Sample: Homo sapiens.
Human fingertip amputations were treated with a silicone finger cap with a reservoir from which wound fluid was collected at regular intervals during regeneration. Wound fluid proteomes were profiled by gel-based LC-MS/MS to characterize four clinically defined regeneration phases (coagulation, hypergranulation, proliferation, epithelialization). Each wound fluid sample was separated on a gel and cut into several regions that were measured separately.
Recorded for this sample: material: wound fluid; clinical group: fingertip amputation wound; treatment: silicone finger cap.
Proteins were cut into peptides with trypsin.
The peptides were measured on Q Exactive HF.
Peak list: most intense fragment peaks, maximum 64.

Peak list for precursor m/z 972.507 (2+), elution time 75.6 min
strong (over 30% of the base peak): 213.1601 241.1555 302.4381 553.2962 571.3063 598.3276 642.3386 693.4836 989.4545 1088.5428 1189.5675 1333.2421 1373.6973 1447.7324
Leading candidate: (+26)-TLTGTAALTVQSQEDNLR [low, 40%]; alternatively other [low, 60%]
Matched peaks:
213.16	a2
241.16	b2
553.30	b6-H2O
571.31	b6
642.34	b7
989.45	y8
1088.54	y9
1189.57	y10
1373.70	y12